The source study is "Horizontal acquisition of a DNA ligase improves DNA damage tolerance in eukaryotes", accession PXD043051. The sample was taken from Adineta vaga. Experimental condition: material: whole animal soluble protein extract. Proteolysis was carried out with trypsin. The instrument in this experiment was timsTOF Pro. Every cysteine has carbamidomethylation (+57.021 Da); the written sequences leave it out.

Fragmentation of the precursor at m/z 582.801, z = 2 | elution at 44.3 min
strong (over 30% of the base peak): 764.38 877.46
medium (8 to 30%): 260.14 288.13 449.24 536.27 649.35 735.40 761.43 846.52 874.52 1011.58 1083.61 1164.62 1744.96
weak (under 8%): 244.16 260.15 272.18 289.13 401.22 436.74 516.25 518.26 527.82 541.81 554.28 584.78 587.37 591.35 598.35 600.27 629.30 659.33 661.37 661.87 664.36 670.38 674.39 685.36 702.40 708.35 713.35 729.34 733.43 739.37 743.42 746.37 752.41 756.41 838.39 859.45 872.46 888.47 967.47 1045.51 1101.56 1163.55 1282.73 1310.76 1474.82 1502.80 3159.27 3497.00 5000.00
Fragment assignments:
449.24,y(5)
536.27,y(6)
649.35,y(7)
764.38,y(8)
877.46,y(9)
288.13,b(2)
401.22,b(3)
516.25,b(4)
518.26,y(6)-H2O
746.37,y(8)-H2O
859.45,y(9)-H2O
260.14,a(2)
Proposed peptide: TWIDISGSSAK (prob. 99%)
Modifications: none
Molecular formula: C51H81N13O18
Cleavages seen: 5 of 10
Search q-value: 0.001
Measured neutral mass: 1163.587 Da
Order not shown by the fragments: T1-W2, G7-K11